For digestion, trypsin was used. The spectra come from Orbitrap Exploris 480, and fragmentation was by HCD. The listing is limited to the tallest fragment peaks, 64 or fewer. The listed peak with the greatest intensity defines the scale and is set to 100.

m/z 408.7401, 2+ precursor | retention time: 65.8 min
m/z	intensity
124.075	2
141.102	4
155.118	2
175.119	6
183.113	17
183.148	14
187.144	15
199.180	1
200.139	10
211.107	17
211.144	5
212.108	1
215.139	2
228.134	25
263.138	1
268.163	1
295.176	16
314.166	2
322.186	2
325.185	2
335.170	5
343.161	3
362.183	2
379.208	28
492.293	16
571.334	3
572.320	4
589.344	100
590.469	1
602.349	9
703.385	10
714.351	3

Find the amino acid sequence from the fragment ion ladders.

Taking the precursor at m/z 408.7401 with its charge of 2+, we get a neutral mass of 815.466 Da.

y-ion ladder, read starting at the C-terminus, from H2O plus a proton (19.018):
y1 175.119: +156.101 = R
y2 322.186: +147.067 = F
y3 379.208: +57.022 = G
y4 492.293: +113.085 = L/I
y5 589.344: +97.051 = P
y6 703.385: +114.041 = N
Subtracting the last y ion from MH+: 113.09 = L/I

b fragments, read from the N-terminus, starting with one proton (1.007):
b2 228.134: +227.127 = perhaps A + R, or L/I + N, or Q + V (order unknown)
b3 325.185: +97.051 = P

The peptide INPIGFR is the match, with a theoretical mass of 815.465 Da. Caveat: nothing in these steps tells L from I.

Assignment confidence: near certain, 99%
Labelled peaks:
589.344,y5
379.208,y3
228.134,b2
211.107,b2-NH3
295.176,y5²⁺
492.293,y4
183.148,PI-CO internal
703.385,y6
200.139,a2
175.119,y1
211.144,PI internal
572.320,y5-NH3
362.183,y3-NH3
322.186,y2
325.185,b3
268.163,PIG internal
212.108,b2-NH3 isotope